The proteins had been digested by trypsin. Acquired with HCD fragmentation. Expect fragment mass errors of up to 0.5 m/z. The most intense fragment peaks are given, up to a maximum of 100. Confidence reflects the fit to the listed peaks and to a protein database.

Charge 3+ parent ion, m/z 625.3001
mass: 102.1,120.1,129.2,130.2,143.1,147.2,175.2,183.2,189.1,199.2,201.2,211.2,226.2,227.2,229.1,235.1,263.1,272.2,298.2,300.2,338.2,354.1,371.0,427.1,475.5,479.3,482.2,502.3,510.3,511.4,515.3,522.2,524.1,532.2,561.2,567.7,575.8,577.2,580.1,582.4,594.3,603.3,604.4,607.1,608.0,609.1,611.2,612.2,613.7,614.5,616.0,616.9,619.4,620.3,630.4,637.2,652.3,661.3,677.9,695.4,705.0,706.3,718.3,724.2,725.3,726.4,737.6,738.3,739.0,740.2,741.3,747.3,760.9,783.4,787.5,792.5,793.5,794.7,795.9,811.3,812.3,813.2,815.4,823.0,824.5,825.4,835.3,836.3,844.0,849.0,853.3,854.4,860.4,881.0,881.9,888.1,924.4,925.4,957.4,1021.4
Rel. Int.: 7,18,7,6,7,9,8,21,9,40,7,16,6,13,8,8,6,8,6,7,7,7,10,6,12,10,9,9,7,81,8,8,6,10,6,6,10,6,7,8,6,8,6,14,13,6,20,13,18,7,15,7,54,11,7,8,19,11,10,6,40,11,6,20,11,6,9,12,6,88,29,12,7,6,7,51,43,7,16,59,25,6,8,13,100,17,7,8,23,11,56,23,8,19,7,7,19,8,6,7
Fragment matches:
147.2 → y1
522.2 → y4
637.2 → y5
724.2 → y6
811.3 → y7
924.4 → y8
1021.4 → y9
511.4 → y9^2+
567.7 → y10^2+
760.9 → y13^2+
824.5 → y14^2+
226.2 → b2
354.1 → b3
482.2 → b4
611.2 → b5
740.2 → b6
853.3 → b7
532.2 → b9^2+
575.8 → b10^2+
706.3 → y6-18
502.3 → y9-18^2+
835.3 → b7-18
836.3 → b7-17
725.3 → y6 M+1
741.3 → b6 M+1
812.3 → y7 M+1
854.4 → b7 M+1
925.4 → y8 M+1
Proposed sequence: [Carbamidomethyl]-APQQEELPLSSDM[Oxidation]VEK
Match confidence: possible, 55%
Measured neutral mass: 1872.878 Da